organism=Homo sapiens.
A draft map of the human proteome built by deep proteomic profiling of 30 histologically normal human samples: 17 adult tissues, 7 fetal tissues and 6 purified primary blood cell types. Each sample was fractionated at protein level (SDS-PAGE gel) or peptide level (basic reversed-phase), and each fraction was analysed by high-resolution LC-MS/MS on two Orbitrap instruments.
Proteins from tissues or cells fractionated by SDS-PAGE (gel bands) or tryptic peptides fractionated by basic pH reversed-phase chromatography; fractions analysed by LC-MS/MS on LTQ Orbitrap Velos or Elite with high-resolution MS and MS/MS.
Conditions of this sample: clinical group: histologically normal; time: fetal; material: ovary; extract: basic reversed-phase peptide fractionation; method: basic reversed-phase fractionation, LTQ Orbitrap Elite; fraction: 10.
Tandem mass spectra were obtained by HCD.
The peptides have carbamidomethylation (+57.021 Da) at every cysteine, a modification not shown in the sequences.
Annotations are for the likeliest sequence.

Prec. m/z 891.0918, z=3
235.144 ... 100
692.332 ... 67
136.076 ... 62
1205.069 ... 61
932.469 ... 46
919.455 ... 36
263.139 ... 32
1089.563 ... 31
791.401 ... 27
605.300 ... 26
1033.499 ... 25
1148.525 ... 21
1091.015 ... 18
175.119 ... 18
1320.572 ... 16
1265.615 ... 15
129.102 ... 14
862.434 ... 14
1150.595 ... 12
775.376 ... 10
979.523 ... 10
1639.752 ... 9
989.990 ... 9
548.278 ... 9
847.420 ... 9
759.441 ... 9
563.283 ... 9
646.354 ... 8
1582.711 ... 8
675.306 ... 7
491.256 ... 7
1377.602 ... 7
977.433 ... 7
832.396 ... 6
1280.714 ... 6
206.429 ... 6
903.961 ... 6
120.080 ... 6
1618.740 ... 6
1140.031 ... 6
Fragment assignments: 175.119 = y1 +R, 548.278 = y6, 605.300 = y7 +G, 692.332 = y8 +S, 791.401 = y9 +V, 862.434 = y10 +A, 919.455 = y11 +G, 1089.563 = y13 +GI, 847.420 = y18 2+, 903.961 = y19 2+ +L, 932.469 = y20 2+ +G, 989.990 = y21 2+ +D, 1033.499 = y22 2+ +S, 1148.525 = y24 2+ +DD, 1205.069 = y25 2+ +L, 263.139 = b2 +YV, 491.256 = b4 +LD, 1582.711 = b14, 1091.015 = b22 2+, 675.306 = b6-H2O, 235.144 = a2, 120.080 = immonium F, 136.076 = immonium Y
Possible identities:
1. YVLDDSDGLGREFDGIGAVSGGGATSR 0.99
PTMs: none; Formula: C112H175N33O43; Mass error: +0.5 ppm; Backbone bonds with an ion: 17 of 26; Species: Homo sapiens; Precursor neutral mass: 2670.254 Da